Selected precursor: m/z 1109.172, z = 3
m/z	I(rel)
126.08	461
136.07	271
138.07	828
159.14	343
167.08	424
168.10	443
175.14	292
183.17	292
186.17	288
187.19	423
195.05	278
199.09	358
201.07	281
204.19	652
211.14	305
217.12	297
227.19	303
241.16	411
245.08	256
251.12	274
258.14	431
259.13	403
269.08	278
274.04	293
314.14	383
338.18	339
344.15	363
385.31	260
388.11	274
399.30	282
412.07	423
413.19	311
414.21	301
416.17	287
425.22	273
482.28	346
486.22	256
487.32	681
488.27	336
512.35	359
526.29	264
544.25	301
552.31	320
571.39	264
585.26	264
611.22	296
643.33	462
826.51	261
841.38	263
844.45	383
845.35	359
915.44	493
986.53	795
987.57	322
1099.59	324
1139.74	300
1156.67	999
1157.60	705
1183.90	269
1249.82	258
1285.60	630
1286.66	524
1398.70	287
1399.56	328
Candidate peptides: unassigned
Precursor neutral mass: 3324.494 Da

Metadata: Species sampled: Mus musculus. Measurements were performed with Orbitrap Fusion Lumos as the instrument. The fragment scans are low resolution (about ±0.5 m/z).